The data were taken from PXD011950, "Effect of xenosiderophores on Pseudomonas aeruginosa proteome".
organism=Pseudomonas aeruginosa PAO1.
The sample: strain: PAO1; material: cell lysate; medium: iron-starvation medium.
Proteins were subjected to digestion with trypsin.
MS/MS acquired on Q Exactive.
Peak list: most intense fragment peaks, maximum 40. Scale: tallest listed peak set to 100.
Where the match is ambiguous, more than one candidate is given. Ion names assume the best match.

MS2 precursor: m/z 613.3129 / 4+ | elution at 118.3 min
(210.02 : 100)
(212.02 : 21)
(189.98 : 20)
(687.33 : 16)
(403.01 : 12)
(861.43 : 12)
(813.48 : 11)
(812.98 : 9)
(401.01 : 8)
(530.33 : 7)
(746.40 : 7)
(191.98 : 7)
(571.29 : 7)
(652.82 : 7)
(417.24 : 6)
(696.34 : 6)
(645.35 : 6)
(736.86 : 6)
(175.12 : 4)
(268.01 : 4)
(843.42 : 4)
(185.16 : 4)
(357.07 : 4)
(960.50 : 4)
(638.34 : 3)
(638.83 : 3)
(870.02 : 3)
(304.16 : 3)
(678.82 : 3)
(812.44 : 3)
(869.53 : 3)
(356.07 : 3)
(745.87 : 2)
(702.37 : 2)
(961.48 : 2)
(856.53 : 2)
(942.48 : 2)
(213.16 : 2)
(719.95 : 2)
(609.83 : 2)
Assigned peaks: y1 +R at 175.12; y2 +E at 304.16; y3 +I at 417.24; y4 +L at 530.33; y5 +D at 645.35; y6 +T at 746.40; y7 +D at 861.43; y8 +V at 960.50; b6 at 812.44; b9^2 +NTN at 571.29; b10^2 +Y at 652.82; b11^2 +S at 696.34; b12^2 +V at 745.87; y7-18 at 843.42; y8-18 at 942.48; b11-18^2 at 687.33; b12-18^2 at 736.86
Potential peptides:
- LLREYHNTNYSVVDTDLIER	0.99
Modified residues: none; Error: -0.5 ppm; Backbone bonds with an ion: 12 of 19; Taxon: Pseudomonas aeruginosa; Measured neutral mass: 2449.222 Da; Order not fixed by the main ion series: L1-H6, N7-N9